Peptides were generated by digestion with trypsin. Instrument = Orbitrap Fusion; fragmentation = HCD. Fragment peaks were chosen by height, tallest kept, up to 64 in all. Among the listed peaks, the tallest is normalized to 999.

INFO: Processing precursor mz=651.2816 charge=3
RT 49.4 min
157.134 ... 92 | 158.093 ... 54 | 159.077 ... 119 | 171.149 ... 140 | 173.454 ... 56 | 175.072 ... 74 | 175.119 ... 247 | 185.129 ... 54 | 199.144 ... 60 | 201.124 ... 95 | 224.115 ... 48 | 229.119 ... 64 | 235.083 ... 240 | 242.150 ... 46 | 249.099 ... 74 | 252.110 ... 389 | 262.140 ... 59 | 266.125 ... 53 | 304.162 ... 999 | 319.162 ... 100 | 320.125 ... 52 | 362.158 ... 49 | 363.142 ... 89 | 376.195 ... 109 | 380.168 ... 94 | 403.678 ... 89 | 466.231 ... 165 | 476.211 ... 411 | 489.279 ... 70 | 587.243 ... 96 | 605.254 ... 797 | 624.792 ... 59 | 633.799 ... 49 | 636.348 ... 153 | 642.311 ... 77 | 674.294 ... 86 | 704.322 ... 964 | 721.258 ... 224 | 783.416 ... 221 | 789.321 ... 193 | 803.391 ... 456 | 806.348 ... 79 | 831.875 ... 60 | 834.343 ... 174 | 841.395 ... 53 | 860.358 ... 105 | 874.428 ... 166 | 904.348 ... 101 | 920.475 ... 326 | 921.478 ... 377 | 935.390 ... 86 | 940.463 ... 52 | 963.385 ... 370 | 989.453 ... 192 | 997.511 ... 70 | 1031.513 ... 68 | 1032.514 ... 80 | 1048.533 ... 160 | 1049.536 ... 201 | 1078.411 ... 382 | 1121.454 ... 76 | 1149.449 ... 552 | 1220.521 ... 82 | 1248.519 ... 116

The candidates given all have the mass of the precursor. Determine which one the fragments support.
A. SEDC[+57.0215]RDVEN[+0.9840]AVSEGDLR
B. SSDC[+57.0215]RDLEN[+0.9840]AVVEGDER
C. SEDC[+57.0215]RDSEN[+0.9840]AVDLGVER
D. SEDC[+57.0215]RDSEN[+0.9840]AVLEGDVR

Choice B (SSDC[+57.0215]RDLEN[+0.9840]AVVEGDER). Number of matched b and y ions: 1 for A, 17 for B, 2 for C and 1 for D.

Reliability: almost certain, 99%
Annotated peaks: y1 +R = 175.119, y2 +E = 304.162, y4 +GD = 476.211, y5 +E = 605.254, y6 +V = 704.322, y7 +V = 803.391, y8 +A = 874.428, y9 +N[+0.9840] = 989.453, y14^2+ = 831.875, b2 +SS = 175.072, b6 = 721.258, b7 +L = 834.343, b8 +E = 963.385, b9 +N[+0.9840] = 1078.411, b10 +A = 1149.449, b11 +V = 1248.519, b12^2+ +V = 674.294, y1-17 = 158.093, y5-18 = 587.243, a7 = 806.348, a8 = 935.390, a10 = 1121.454, a11 = 1220.521, int VV-28 = 171.149, int VV = 199.144, int DL-28 = 201.124, int DL = 229.119